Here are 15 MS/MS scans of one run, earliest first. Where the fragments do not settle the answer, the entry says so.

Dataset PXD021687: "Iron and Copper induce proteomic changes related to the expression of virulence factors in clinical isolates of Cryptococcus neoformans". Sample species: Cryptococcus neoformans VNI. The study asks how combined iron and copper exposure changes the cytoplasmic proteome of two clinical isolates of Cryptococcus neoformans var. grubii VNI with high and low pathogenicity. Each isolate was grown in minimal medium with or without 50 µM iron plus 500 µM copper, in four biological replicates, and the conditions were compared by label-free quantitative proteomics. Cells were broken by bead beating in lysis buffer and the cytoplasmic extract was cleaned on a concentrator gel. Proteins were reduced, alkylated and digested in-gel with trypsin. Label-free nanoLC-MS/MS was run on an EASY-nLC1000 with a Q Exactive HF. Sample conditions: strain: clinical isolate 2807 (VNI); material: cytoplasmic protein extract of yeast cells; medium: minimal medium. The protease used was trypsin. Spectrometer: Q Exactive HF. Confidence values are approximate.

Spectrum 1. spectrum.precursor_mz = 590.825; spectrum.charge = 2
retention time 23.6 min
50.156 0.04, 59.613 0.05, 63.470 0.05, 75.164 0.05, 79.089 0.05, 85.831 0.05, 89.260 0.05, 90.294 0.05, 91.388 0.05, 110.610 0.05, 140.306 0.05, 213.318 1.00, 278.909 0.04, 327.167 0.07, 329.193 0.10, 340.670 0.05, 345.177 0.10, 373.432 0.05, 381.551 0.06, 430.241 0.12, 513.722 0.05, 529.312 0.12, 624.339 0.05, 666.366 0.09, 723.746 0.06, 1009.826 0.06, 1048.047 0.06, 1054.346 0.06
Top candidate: TATAVAHVTPGR
Confidence: 0.90
Matched intensity: 22%
Order taken from the database: T1-A4, V5-A6, P10-R12
Annotated peaks:
  327.167 b4-H2O
  329.193 y3
  345.177 b4
  430.241 y4
  529.312 y5
  666.366 y6

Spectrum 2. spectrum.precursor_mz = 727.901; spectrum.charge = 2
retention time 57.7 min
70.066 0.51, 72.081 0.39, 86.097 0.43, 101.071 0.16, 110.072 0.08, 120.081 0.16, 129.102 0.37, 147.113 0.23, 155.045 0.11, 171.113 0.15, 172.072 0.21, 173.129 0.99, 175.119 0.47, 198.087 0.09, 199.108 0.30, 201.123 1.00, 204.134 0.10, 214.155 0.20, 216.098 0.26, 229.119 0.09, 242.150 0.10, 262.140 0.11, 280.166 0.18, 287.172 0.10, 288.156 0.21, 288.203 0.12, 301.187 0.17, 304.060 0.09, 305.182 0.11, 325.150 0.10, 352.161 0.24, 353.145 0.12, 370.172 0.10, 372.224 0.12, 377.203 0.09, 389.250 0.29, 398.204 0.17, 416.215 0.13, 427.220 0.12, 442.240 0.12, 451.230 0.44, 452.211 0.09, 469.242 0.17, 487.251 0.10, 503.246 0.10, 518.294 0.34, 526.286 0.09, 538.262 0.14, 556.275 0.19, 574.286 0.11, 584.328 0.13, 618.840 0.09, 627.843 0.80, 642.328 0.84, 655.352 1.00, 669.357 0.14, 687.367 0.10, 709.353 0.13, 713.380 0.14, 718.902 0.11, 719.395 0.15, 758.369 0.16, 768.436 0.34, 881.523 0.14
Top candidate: SLSQSALIHETIR
Confidence: 0.99
Matched intensity: 55%
Order taken from the database: S1-L2
Annotated peaks:
  86.097 immonium L/I
  101.071 immonium Q
  110.072 immonium H
  173.129 a2
  175.119 y1
  198.087 int(SQ-H2O)
  201.123 b2
  216.098 int(SQ)
  288.156 b3
  288.203 y2
  372.224 y3-NH3
  389.250 y3
  398.204 b4-H2O
  416.215 b4
  503.246 b5
  518.294 y4
  556.275 b6-H2O
  574.286 b6
  584.328 y10^2
  618.840 y11-H2O^2
  627.843 y11^2
  655.352 y5
  669.357 b7-H2O
  687.367 b7
  718.902 parent-H2O^2
  719.395 parent-NH3^2
  768.436 y6
  881.523 y7

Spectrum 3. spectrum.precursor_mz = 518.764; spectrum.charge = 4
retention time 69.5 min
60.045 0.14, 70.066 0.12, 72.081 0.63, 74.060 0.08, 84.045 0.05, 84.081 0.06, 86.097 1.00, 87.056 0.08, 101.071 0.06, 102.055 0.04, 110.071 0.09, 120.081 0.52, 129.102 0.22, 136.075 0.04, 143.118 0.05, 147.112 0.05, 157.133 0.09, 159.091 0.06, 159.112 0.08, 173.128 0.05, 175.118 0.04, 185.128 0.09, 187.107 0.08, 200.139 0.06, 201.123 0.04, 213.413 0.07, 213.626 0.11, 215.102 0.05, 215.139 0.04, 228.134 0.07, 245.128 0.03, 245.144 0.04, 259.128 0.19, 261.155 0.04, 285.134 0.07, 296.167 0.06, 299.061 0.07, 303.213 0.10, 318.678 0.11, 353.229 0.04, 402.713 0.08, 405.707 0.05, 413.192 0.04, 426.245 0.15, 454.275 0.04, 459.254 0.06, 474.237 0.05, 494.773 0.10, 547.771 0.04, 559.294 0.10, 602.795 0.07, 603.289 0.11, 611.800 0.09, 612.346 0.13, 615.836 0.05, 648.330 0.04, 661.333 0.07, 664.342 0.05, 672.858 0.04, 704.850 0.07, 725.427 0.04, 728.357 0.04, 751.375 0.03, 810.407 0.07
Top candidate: SGKPFFSVQFHPESAPGPR
Confidence: 0.90
Matched intensity: 42%
Order taken from the database: S1-F6, P12-A15, P16-P18
Annotated peaks:
  60.045 a1
  70.066 immonium P
  72.081 immonium V
  84.045 immonium E-H2O
  84.081 immonium K-NH3
  101.071 immonium Q
  102.055 immonium E
  110.071 immonium H
  120.081 immonium F
  175.118 y1
  213.626 y4^2
  405.707 y8^2
  413.192 int(QFH)
  426.245 y4
  474.237 y9^2
  547.771 y10^2
  602.795 y11-H2O^2
  603.289 y11-NH3^2
  611.800 y11^2
  661.333 y12^2
  664.342 b6
  704.850 y13^2
  751.375 b7
  810.407 y8
Probable co-eluting peptide: RPVTTGLNLEAIGVETDKR/4 at m/z 518.04, with y2 303.213, b3 353.229, b4 454.275, b6 612.346, y5 648.330, b7 725.427

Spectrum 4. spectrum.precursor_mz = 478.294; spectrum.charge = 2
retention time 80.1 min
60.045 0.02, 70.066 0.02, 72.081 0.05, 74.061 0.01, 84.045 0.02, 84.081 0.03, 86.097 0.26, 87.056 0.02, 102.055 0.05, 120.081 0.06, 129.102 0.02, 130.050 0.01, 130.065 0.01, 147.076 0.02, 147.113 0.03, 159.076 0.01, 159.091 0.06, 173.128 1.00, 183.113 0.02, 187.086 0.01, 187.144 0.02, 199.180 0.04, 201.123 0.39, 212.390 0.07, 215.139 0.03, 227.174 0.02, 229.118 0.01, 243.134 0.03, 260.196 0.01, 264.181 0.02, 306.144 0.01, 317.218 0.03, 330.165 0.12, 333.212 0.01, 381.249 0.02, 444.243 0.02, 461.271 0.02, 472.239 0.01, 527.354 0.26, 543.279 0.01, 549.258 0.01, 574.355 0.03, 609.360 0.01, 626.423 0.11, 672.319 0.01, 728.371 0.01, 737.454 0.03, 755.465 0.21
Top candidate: SLEVPLGLK
Confidence: 0.99
Matched intensity: 84%
Order taken from the database: S1-L2, P5-L6
Annotated peaks:
  60.045 a1
  70.066 immonium P
  72.081 immonium V
  84.045 immonium E-H2O
  84.081 immonium K-NH3
  86.097 immonium L/I
  102.055 immonium E
  129.102 y1-H2O
  147.113 y1
  173.128 a2
  183.113 b2-H2O
  201.123 b2
  215.139 int(LE-CO)
  229.118 int(EV)
  243.134 int(LE)
  260.196 y2
  264.181 y5^2
  317.218 y3
  330.165 b3
  381.249 int(PLGL)
  527.354 y5
  626.423 y6
  737.454 y7-H2O
  755.465 y7

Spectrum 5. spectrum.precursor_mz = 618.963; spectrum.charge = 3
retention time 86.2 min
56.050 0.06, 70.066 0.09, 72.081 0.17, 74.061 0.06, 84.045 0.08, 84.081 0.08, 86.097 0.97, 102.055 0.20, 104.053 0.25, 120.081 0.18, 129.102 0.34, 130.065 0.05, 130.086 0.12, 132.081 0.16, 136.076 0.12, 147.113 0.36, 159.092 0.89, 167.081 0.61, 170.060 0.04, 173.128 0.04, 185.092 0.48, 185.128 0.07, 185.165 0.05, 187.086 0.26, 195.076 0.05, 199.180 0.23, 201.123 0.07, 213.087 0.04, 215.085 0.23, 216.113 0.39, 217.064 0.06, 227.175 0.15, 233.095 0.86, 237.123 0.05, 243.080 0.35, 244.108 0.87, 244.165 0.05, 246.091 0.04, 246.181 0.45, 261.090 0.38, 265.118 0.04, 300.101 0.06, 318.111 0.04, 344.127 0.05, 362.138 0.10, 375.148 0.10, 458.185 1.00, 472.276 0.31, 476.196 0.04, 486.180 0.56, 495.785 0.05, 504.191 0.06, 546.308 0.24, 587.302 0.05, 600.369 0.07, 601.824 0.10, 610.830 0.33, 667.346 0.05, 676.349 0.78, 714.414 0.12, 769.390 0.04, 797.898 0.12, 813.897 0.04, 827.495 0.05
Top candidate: EMGWMETYLNKPEVK
Confidence: 0.99
Matched intensity: 72%
Order taken from the database: E1-M2, P12-E13
Annotated peaks:
  70.066 immonium P
  72.081 immonium V
  74.061 y1^2
  84.045 immonium E-H2O
  84.081 immonium K-NH3
  86.097 immonium L/I
  102.055 a1
  104.053 immonium M
  129.102 y1-H2O
  130.086 y1-NH3
  136.076 immonium Y
  147.113 y1
  159.092 immonium W
  216.113 int(GW-CO)
  233.095 a2
  237.123 int(TY-CO)
  243.080 b2-H2O
  244.108 int(GW)
  246.181 y2
  261.090 b2
  265.118 int(TY)
  300.101 b3-H2O
  318.111 b3
  344.127 int(MET-H2O)
  362.138 int(MET)
  375.148 int(MGW)
  472.276 y4
  476.196 a4
  486.180 b4-H2O
  495.785 y8^2
  504.191 b4
  546.308 y9^2
  600.369 y5
  601.824 y10-H2O^2
  610.830 y10^2
  667.346 y11-H2O^2
  676.349 y11^2
  714.414 y6
  769.390 y12^2
  797.898 y13^2
  827.495 y7

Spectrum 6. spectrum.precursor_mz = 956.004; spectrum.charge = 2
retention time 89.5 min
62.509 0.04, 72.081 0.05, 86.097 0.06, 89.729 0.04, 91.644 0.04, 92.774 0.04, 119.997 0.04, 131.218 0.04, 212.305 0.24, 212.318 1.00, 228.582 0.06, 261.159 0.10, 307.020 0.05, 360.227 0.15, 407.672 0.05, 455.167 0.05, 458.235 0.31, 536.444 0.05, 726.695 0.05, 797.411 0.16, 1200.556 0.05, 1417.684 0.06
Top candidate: IFVVGGEANQVPLEPGER
Confidence: 0.60
Annotated peaks:
  72.081 immonium V
  86.097 immonium L/I
  261.159 b2
  360.227 b3
  458.235 y4
  797.411 y7

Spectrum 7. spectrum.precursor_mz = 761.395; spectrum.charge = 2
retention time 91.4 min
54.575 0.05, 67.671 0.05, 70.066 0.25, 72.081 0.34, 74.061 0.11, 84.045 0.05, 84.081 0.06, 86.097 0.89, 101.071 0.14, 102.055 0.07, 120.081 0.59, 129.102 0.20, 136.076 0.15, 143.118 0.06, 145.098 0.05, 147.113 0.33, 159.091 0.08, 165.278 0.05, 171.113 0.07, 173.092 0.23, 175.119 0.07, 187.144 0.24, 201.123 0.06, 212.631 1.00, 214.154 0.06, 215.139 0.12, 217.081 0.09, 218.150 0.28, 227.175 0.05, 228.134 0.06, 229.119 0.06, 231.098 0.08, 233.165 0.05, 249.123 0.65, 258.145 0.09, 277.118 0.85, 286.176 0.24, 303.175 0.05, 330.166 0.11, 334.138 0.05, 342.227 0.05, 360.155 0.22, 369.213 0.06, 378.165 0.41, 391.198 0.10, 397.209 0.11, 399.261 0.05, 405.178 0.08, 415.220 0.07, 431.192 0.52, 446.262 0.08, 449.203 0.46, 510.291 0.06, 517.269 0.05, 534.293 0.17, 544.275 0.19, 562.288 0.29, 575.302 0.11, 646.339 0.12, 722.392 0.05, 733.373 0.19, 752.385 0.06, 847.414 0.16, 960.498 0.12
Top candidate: FETAILNSAEDIAK
Confidence: 0.99
Matched intensity: 69%
Order taken from the database: F1-E2, D11-I12
Annotated peaks:
  74.061 immonium T
  84.045 immonium E-H2O
  84.081 immonium K-NH3
  86.097 immonium L/I
  102.055 immonium E
  120.081 immonium F
  129.102 y1-H2O
  145.098 int(TA-CO)
  147.113 y1
  173.092 int(TA)
  201.123 y2-NH3
  218.150 y2
  227.175 int(IL)
  228.134 int(LN)
  229.119 int(DI)
  231.098 int(ET)
  249.123 a2
  277.118 b2
  286.176 int(TAI)
  360.155 b3-H2O
  378.165 b3
  399.261 int(TAIL)
  415.220 int(ETAI)
  431.192 b4-H2O
  446.262 y4
  449.203 b4
  534.293 a5
  544.275 b5-H2O
  562.288 b5
  575.302 y5
  646.339 y6
  733.373 y7
  752.385 parent-H2O^2
  847.414 y8
  960.498 y9

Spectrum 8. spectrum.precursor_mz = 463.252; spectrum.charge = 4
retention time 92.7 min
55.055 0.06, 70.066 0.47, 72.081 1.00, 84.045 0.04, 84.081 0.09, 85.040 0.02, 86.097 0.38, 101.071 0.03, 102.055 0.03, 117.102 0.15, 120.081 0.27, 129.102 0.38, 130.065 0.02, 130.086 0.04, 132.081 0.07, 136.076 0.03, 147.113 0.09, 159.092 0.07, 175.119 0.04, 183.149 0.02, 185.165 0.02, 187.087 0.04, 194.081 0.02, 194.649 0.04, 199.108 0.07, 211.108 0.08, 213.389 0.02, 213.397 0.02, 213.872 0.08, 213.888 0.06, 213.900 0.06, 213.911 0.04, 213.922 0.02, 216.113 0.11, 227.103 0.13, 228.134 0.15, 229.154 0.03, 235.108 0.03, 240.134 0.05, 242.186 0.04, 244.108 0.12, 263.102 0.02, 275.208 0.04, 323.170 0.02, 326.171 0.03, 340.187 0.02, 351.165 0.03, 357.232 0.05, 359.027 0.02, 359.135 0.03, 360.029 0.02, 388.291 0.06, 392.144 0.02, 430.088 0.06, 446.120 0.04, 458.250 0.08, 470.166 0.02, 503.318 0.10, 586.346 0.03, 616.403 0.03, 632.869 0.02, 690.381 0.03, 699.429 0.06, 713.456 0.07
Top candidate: VQGWDFEKFPIDLKK
Confidence: 0.99
Matched intensity: 73%
Order taken from the database: V1-Q2, G3-W4, F6-F9
Annotated peaks:
  70.066 immonium P
  72.081 immonium V
  84.045 immonium E-H2O
  84.081 immonium K-NH3
  86.097 immonium L/I
  101.071 immonium Q
  102.055 immonium E
  120.081 immonium F
  129.102 y1-H2O
  130.086 y1-NH3
  147.113 y1
  159.092 immonium W
  194.649 y3^2
  211.108 b2-NH3
  216.113 int(GW-CO)
  228.134 b2
  235.108 int(DF-CO)
  242.186 int(LK)
  244.108 int(GW)
  263.102 int(DF)
  275.208 y2
  326.171 int(PID)
  357.232 y6^2
  359.135 int(GWD)
  388.291 y3
  392.144 int(DFE)
  503.318 y4
  616.403 y5
  632.869 y10^2
  690.381 y11^2
  713.456 y6

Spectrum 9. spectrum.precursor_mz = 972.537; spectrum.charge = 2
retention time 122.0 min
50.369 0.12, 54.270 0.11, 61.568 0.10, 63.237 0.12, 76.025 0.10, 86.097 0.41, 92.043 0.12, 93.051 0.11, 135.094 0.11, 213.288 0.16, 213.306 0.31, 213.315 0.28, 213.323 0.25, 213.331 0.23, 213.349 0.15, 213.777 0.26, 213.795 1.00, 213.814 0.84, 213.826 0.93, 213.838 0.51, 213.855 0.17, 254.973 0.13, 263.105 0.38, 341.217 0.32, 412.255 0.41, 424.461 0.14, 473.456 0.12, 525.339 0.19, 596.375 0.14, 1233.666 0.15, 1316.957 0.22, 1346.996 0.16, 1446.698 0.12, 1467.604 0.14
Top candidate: NLLAIAPSQNLPSMFVTK
Confidence: 0.60
Annotated peaks:
  86.097 immonium L/I
  341.217 b3
  412.255 b4
  525.339 b5
  596.375 b6

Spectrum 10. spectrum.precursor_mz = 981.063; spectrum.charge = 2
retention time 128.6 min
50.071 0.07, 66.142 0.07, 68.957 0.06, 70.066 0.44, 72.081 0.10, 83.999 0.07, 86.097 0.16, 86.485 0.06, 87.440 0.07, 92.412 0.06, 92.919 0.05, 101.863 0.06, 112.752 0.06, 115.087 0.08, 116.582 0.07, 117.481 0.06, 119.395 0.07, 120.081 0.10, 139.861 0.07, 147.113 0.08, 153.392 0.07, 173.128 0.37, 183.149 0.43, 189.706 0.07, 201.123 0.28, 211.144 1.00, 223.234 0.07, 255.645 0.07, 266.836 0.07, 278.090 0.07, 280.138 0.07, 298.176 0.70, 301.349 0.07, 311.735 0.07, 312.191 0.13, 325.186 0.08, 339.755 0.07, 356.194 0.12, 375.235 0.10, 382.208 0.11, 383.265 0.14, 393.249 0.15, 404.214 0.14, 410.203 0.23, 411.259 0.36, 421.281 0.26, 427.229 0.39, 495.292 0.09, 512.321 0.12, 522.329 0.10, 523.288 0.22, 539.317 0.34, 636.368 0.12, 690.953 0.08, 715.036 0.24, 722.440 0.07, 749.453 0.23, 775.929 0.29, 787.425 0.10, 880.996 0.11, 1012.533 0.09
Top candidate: SIPLPLTGGIPQPLSDLSR
Confidence: 0.90
Matched intensity: 46%
Order taken from the database: S1-I2, P5-T7, G8-I10, P11-Q12, P13-D16, L17-R19
Annotated peaks:
  70.066 immonium P
  86.097 immonium L/I
  173.128 a2
  201.123 b2
  298.176 b3
  312.191 int(PLT)
  325.186 int(GGIP)
  375.235 y3
  383.265 a4
  393.249 b4-H2O
  411.259 b4
  421.281 int(IPLP)
  522.329 int(PLPLT)
  523.288 int(PQPLS)
  539.317 int(PLTGGI)
  722.440 b7
  775.929 y15^2
  787.425 y7
  880.996 y17^2
  1012.533 y9

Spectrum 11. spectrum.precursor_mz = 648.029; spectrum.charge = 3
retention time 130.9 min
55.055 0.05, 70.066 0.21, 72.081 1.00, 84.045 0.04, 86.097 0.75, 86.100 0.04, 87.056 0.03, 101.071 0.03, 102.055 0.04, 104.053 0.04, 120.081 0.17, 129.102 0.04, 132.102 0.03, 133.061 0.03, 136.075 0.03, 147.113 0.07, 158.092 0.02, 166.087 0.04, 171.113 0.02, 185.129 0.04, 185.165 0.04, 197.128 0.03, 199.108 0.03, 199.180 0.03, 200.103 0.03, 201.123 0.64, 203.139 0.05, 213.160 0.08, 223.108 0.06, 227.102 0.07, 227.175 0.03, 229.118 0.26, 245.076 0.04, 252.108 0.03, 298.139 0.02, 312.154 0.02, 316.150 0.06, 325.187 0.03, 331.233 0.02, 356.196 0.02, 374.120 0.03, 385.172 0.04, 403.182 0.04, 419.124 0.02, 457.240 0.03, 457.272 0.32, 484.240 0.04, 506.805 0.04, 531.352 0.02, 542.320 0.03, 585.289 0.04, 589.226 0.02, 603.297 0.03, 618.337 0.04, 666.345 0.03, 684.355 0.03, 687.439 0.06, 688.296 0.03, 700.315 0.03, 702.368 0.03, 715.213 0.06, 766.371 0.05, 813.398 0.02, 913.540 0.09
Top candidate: DISSVESLVVPEGVTVAIK
Confidence: 0.99
Matched intensity: 76%
Order taken from the database: D1-I2, V5-V9, P11-E12, G13-V14, T15-V16, A17-I18
Annotated peaks:
  70.066 immonium P
  72.081 immonium V
  84.045 immonium E-H2O
  86.097 immonium L/I
  102.055 immonium E
  129.102 y1-H2O
  147.113 y1
  171.113 int(VA)
  185.129 int(AI)
  185.165 int(LV-CO)
  197.128 int(VP)
  199.108 int(PE-CO)
  201.123 a2
  213.160 int(LV)
  227.102 int(PE)
  229.118 b2
  298.139 b3-H2O
  316.150 b3
  331.233 y3
  385.172 b4-H2O
  403.182 b4
  457.272 y9^2
  484.240 b5-H2O
  506.805 y10^2
  531.352 y5
  687.439 y7
  700.315 b7-H2O
  813.398 b8-H2O
  913.540 y9

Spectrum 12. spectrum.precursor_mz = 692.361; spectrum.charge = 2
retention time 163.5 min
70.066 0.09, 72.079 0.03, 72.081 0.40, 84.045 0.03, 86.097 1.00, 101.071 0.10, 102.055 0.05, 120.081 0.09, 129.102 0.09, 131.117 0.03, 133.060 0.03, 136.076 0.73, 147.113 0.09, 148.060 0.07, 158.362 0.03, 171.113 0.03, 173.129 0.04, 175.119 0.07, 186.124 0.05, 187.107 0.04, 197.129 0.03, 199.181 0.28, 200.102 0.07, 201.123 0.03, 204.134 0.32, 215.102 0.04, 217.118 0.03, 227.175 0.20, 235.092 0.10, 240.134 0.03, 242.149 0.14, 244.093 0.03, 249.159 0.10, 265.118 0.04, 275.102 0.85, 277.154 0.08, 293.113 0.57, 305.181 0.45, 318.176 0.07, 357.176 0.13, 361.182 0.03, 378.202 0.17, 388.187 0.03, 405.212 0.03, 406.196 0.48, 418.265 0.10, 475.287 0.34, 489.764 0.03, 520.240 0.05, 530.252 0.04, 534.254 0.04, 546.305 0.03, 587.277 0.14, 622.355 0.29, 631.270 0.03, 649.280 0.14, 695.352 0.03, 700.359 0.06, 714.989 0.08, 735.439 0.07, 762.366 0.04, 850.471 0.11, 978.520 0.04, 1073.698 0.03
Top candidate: [+42.0106]-SYLQDLFGLTGK
Confidence: 0.99
Matched intensity: 77%
Order taken from the database: S1-Y2
Annotated peaks:
  84.045 immonium Q-NH3
  86.097 immonium L/I
  101.071 immonium Q
  102.055 a1
  120.081 immonium F
  129.102 y1-H2O
  136.076 immonium Y
  147.113 y1
  171.113 int(GL)
  186.124 y2-H2O
  187.107 y2-NH3
  204.134 y2
  242.149 int(LQ)
  244.093 int(QD)
  249.159 int(YL-CO)
  265.118 a2
  275.102 b2-H2O
  277.154 int(YL)
  293.113 b2
  305.181 y3
  357.176 int(LQD)
  378.202 a3
  388.187 b3-H2O
  405.212 int(YLQ)
  406.196 b3
  418.265 y4
  475.287 y5
  489.764 y9^2
  520.240 int(YLQD)
  534.254 b4
  546.305 y10^2
  622.355 y6
  631.270 b5-H2O
  649.280 b5
  735.439 y7
  762.366 b6
  850.471 y8
  978.520 y9

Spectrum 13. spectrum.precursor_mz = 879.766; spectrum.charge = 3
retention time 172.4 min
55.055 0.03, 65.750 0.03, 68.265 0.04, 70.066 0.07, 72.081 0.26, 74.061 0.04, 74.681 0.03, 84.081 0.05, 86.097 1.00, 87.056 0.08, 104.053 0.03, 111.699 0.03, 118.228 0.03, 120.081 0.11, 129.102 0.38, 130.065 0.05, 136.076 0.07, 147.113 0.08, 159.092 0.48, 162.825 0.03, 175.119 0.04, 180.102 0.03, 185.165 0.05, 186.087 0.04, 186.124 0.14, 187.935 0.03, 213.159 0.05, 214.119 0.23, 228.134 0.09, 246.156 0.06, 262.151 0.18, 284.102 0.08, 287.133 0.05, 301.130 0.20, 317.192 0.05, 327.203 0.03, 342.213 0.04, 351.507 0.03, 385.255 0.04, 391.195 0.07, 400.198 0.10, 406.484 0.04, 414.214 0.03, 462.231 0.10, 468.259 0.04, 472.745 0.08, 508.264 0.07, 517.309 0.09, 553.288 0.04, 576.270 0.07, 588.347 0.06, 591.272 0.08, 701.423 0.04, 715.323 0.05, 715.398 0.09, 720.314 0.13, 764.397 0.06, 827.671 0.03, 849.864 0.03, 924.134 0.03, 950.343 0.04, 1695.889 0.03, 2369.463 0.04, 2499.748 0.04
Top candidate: NVKPDYLNAIWNVINYEEAESR
Confidence: 0.99
Matched intensity: 66%
Order taken from the database: N1-V2, P4-N8, I10-V13, I14-Y16
Annotated peaks:
  70.066 immonium P
  72.081 immonium V
  84.081 immonium K-NH3
  86.097 immonium L/I
  87.056 a1
  136.076 immonium Y
  159.092 immonium W
  175.119 y1
  185.165 int(VI-CO)
  186.087 int(NA)
  186.124 a2
  213.159 int(VI)
  214.119 b2
  228.134 int(LN)
  262.151 y2
  287.133 y5-H2O^2
  301.130 int(WN)
  327.203 int(NVI)
  342.213 b3
  391.195 y3
  400.198 int(WNV)
  414.214 int(IWN)
  462.231 y4
  472.745 b8^2
  508.264 b9^2
  591.272 y5
  720.314 y6
  764.397 b13^2

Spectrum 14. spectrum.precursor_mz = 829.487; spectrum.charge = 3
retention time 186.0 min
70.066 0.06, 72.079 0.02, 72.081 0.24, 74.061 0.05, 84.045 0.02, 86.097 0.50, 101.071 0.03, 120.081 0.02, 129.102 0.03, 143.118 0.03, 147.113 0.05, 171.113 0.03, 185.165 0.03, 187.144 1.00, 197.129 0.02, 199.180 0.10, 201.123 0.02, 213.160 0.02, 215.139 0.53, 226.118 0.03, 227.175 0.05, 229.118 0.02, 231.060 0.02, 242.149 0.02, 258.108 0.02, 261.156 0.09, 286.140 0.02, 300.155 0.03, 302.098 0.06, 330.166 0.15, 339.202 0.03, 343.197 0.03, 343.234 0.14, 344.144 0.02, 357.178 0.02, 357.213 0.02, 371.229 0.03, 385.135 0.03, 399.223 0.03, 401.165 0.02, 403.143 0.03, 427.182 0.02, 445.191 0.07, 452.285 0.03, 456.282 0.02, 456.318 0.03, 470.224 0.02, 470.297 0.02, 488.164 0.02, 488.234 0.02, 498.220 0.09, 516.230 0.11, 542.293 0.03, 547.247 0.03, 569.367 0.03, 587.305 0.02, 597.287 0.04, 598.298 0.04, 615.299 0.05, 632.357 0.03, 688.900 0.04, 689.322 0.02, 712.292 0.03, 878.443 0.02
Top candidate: LLGSVVISQGGVLPHIM[+15.9949]AELLPVK
Confidence: 0.90
Matched intensity: 34%
Order taken from the database: G3-S4, I7-V12, P14-L20, P22-V23
Annotated peaks:
  70.066 immonium P
  72.081 immonium V
  74.061 y1^2
  84.045 immonium E-H2O
  86.097 immonium L/I
  101.071 immonium Q
  129.102 y1-H2O
  147.113 y1
  199.180 a2
  227.175 b2
  343.197 int(GSVV)
  343.234 y3
  357.213 int(LGSV)
  371.229 b4
  452.285 b5-H2O
  456.318 y4
  470.297 b5
  569.367 b6
  632.357 y11^2
  688.900 y12^2
Probable co-eluting peptide: TLDDAVDAAVEAGLHFAVAAGNDNK/3 at m/z 828.74, with b2 215.139, y2 261.156, b3 330.166, b4 445.191, b5 516.230, y5 547.247, b6 615.299, y7 689.322

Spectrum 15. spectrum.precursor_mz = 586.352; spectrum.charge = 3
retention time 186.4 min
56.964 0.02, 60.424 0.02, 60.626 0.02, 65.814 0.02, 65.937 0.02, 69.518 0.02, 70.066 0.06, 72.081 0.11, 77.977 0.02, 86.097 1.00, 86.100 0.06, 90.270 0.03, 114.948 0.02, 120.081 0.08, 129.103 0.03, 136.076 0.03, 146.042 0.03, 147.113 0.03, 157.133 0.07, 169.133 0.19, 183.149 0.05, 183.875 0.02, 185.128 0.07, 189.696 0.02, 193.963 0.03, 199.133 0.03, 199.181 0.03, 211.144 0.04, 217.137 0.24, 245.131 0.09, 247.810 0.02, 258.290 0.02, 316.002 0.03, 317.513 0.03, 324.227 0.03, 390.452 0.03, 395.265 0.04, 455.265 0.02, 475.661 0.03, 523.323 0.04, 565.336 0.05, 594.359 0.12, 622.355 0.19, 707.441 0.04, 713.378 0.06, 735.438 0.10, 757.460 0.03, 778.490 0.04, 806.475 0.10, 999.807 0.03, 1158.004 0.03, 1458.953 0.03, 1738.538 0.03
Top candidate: LMPLLAQAIAIGFTGLK
Confidence: 0.90
Matched intensity: 67%
Order taken from the database: L1-M2, P3-L4, L5-I9, F13-L16
Annotated peaks:
  70.066 immonium P
  86.097 immonium L/I
  120.081 immonium F
  129.103 y1-H2O
  147.113 y1
  157.133 int(LA-CO)
  183.149 int(PL-CO)
  185.128 int(LA)
  211.144 int(PL)
  217.137 a2
  245.131 b2
  324.227 int(PLL)
  395.265 int(PLLA)
  455.265 b4
  523.323 int(PLLAQ)
  565.336 y5
  594.359 int(PLLAQA)
  622.355 y6
  735.438 y7
  806.475 y8